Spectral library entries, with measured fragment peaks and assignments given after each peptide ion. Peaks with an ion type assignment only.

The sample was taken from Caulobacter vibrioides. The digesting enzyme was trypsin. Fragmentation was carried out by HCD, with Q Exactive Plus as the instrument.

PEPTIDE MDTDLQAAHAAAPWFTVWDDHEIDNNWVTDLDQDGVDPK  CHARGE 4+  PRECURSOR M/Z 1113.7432
359.192	29	y3
445.192	12	internal DTDL
463.150	4	b4
472.203	6	internal EIDN
515.281	26	y5
740.334	6	b14²⁺
758.368	18	y7
846.372	5	b8
855.387	5	y8-H2O
855.886	7	b16-NH3²⁺
864.395	5	b16²⁺
873.394	46	y8
904.925	6	b17-H2O²⁺
983.427	20	b9
986.479	16	y9
1051.118	6	b27³⁺
1051.455	20	b27³⁺ 13C
1054.462	13	b10
1101.506	27	y10
1196.538	76	b12
1202.552	100	y11
1255.052	12	b22²⁺
1301.624	27	y12
1311.588	18	b23²⁺
1369.105	7	b24²⁺
1369.609	19	b24²⁺ 13C
1426.121	15	b25²⁺
1483.152	58	b26²⁺
1567.678	5	b27-NH3²⁺
1576.186	17	b27²⁺
Confidence: fairly confident

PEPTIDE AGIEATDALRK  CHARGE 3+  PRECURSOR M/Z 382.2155
84.081	5	imm(K-NH3)
86.097	100	imm(L/I)
101.071	6	a2
102.055	5	imm(E)
129.066	6	b2
129.102	17	y1-H2O
130.086	5	y1-NH3
143.118	35	internal GI-CO
171.113	19	internal GI
173.092	4	internal AT
243.135	5	internal IE
301.685	5	y5²⁺
352.208	5	y6²⁺
443.242	17	y8-H2O²⁺
487.335	15	y4
602.361	6	y5
703.404	9	y6
774.449	8	y7
903.486	5	y8
Confidence: confident

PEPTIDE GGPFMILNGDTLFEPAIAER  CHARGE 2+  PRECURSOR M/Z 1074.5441
331.175	30	a4
359.170	15	b4
375.199	26	y3
490.212	73	b5
603.297	66	b6
656.374	100	y6
785.419	18	y7
932.482	21	y8
1146.610	21	y10
1318.660	56	y12
1432.714	83	y13
1545.796	90	y14
Confidence: confident

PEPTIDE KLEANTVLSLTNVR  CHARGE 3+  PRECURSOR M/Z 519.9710
72.082	100	imm(V)
74.061	13	imm(T)
84.081	15	imm(K-NH3)
86.097	92	imm(L/I)
87.056	2	imm(N)
173.128	12	internal TV-CO
175.119	12	y1
183.113	1	internal TV-H2O
198.087	1	internal NT-H2O
201.123	10	internal TV
216.098	4	internal NT
257.161	2	y2-NH3
274.187	5	y2
320.175	6	b6-H2O²⁺
329.182	5	b6²⁺
336.195	2	y6-H2O²⁺
388.230	7	y3
442.266	2	b4
489.277	32	y4
539.284	7	b5-NH3
556.307	4	b5
602.363	15	y5
629.365	3	a6
639.345	13	b6-H2O
640.333	8	b6-NH3
657.356	28	b6
671.380	4	y6-H2O
689.393	45	y6
738.409	1	b7-H2O
739.399	4	b7-NH3
756.424	12	b7
784.466	7	y7-H2O
802.478	43	y7
869.508	2	b8
938.527	3	b9-H2O
Confidence: confident

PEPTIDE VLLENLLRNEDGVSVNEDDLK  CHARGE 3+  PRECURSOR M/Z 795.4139
185.165	100	a2
213.160	87	b2
243.133	8	internal LE
260.197	32	y2
326.244	9	b3
357.177	9	internal LEN
375.223	9	y3
474.147	8	internal NEDD
490.252	6	y4
619.296	6	y5
733.330	39	y6
832.408	9	y7
851.921	17	y15²⁺
919.433	50	y8
965.480	20	y17²⁺
1021.501	6	y18-NH3²⁺
1029.998	17	y18²⁺
1075.526	25	y10
1086.546	41	y19²⁺
1087.046	65	y19²⁺ 13C
1190.548	8	y11
1366.728	9	b12
Confidence: confident